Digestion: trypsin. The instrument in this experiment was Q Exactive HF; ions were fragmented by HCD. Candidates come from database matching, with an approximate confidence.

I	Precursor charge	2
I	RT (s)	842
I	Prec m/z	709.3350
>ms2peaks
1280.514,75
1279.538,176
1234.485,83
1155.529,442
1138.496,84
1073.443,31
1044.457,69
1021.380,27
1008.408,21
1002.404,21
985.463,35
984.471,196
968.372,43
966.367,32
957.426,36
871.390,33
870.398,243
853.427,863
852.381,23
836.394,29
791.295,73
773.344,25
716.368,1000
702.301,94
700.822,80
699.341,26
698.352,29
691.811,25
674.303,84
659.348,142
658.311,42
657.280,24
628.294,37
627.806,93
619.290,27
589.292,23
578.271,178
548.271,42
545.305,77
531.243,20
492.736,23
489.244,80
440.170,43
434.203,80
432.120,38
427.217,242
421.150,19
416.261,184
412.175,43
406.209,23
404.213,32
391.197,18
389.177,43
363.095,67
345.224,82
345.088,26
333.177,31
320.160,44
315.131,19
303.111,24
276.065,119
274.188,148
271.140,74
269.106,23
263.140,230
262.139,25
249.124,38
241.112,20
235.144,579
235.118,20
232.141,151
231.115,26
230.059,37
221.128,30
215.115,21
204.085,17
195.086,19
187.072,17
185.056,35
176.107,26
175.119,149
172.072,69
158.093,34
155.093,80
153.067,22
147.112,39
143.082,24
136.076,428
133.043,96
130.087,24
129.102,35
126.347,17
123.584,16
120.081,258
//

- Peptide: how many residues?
  The peptide is 13 residues long.

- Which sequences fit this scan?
  YVGNMHGNEALGR (confidence 0.99)

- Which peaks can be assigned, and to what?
  136.076  Imm-Y
158.093  y1-NH3
172.072  GN internal
175.119  y1
195.086  HG internal
215.115  y2-NH3
232.141  y2
235.144  a2
241.112  MH-CO internal
263.140  b2
269.106  MH internal
271.140  VGN internal
303.111  GNM internal
315.131  NEA internal
320.160  b3
345.224  y3
406.209  a4
416.261  y4
427.217  y8^2
434.203  b4
440.170  GNMH internal
492.736  y9^2
545.305  y5
578.271  y11^2
619.290  y12-NH3^2
627.806  y12^2
659.348  y6
674.303  a6
698.352  y7-H2O
699.341  y7-NH3
700.822  p-NH3^2
702.301  b6
716.368  y7
836.394  y8-NH3
853.427  y8
984.471  y9
1002.404  b9
1073.443  b10
1138.496  y11-NH3
1155.529  y11

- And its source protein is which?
  Carboxypeptidase N catalytic chain (CPN1, P15169), residues 81 to 93.

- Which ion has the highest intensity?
  m/z 716.368 represents y7, namely the last 7 residues (GNEALGR), charge 1+.

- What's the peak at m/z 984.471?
  Peak at m/z 984.471, assigned y9: the last 9 residues (MHGNEALGR), charge 1+.